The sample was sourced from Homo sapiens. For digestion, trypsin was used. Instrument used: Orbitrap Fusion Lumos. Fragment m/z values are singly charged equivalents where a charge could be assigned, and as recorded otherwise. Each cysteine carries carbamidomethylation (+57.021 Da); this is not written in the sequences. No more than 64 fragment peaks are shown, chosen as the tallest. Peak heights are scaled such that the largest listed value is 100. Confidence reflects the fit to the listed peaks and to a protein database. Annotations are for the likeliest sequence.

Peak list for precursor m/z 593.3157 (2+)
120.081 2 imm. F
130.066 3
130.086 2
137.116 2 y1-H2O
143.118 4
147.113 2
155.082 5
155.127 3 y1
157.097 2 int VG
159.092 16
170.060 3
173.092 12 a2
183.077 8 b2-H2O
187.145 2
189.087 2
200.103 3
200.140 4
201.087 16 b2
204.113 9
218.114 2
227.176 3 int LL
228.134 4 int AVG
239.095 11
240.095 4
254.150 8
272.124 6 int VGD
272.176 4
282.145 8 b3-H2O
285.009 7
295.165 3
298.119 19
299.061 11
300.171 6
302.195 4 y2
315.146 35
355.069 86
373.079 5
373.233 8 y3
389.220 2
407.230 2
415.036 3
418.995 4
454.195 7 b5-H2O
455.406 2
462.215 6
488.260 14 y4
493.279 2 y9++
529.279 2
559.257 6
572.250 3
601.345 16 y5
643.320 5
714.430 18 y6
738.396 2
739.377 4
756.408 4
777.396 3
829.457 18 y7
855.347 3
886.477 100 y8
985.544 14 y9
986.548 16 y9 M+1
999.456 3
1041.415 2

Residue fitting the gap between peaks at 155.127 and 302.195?
Observed 147.068, residue mass 147.068, matched to phenylalanine (F).

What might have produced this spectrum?
1. EAVGDLLDAFK(+8) - 0.99

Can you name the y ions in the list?
y1, y2, y3, y4, y5, y6, y7, y8 and y9.

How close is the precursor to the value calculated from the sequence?
The calculated value is m/z 593.3157, and the resulting error is 0.0 ppm.